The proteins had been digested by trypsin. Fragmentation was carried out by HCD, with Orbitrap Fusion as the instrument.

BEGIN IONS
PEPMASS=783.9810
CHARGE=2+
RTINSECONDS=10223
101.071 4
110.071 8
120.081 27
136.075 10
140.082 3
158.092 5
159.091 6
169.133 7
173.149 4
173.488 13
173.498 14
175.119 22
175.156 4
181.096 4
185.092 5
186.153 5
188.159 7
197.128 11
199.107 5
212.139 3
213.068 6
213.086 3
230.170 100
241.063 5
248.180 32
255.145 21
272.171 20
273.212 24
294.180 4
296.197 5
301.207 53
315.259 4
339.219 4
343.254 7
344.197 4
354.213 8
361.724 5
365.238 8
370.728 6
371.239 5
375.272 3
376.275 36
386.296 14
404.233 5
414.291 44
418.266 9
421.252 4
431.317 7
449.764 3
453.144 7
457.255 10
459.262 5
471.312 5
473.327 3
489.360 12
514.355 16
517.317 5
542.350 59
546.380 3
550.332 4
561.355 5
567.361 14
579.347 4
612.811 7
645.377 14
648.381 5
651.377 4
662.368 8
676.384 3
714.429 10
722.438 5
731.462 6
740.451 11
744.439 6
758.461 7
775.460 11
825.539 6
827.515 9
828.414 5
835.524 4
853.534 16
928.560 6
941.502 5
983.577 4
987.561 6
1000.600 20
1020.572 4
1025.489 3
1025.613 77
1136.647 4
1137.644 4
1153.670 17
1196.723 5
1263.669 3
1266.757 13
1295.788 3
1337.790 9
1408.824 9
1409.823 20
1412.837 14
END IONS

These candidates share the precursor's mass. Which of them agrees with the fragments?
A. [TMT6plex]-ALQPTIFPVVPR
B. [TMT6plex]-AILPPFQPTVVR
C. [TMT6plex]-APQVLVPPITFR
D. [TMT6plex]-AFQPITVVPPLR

Candidate A: [TMT6plex]-ALQPTIFPVVPR. The counts of b and y ions that match are 18 for A, 5 for B, 3 for C and 3 for D.

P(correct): 0.99
Assigned peaks: tag ion = 230.17, y9 = 1025.61, b3 = 542.35, b1 = 301.21, b2 = 414.29, imm. F = 120.08, a1 = 273.21, y1 = 175.12, y2-NH3 = 255.15, b7 = 1000.60, y2 = 272.17, y10 = 1153.67, b6 = 853.53, a3 = 514.36, a2 = 386.30, y5 = 567.36, y11 = 1266.76, int(PV) = 197.13, b5 = 740.45, prec-NH3(2+) = 775.46, y6 = 714.43, y7 = 827.52, y3-NH3 = 354.21, int(PV-CO) = 169.13, y8 = 928.56, a6 = 825.54, int(PVV) = 296.20, b5-H2O = 722.44, y3 = 371.24, int(PTIF) = 459.26, y1-NH3 = 158.09, b9 = 1196.72, int(PT) = 199.11, y10-NH3 iso1 = 1137.64, int(FPV) = 344.20, int(PT-H2O) = 181.10, y10-NH3 = 1136.65, y5-NH3 = 550.33, b7-NH3 = 983.58, b6-H2O = 835.52, imm. Q = 101.07, b10 = 1295.79